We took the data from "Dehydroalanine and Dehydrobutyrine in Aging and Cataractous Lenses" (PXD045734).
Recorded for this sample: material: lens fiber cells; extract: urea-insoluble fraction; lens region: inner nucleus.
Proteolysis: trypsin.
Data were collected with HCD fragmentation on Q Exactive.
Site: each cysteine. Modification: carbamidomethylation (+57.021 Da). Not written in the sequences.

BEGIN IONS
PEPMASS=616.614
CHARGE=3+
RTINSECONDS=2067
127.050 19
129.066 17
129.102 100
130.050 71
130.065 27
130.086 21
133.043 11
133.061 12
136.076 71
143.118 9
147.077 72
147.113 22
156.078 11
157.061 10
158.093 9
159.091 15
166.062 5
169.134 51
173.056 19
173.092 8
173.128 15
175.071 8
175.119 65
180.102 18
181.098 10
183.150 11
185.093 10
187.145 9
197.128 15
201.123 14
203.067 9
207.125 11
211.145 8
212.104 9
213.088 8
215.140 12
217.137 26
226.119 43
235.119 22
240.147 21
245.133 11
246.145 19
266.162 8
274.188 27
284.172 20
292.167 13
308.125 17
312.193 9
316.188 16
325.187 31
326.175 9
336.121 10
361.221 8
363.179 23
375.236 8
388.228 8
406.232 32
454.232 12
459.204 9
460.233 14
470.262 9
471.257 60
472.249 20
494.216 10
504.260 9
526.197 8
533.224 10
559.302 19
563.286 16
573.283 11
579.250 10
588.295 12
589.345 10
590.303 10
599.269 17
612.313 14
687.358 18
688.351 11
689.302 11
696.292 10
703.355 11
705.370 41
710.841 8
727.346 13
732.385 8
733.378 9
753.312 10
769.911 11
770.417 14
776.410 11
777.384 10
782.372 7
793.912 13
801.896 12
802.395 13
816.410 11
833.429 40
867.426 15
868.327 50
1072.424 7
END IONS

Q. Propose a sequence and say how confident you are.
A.
- GDYKDSSDFGAPHPQVQ | 99%

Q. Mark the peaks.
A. {"129.066": "y1-18", "130.050": "y1-17", "136.076": "imm. Y", "147.077": "y1", "173.056": "b2", "226.119": "int GAP", "246.145": "y2", "308.125": "a3", "325.187": "int PQV", "336.121": "b3", "363.179": "int HPQ", "454.232": "y4-17", "460.233": "int PHPQ", "471.257": "y4", "559.302": "int PHPQV", "579.250": "b5", "688.351": "y6-17", "689.302": "b13^2", "705.370": "y6", "753.312": "b7", "776.410": "y7", "816.410": "y8-17", "833.429": "y8", "868.327": "b8", "1072.424": "b10"}

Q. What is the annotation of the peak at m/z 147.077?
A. m/z 147.077 represents y1, namely the last residue (Q), charge 1+.

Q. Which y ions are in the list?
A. y1, y2, y4, y6, y7 and y8.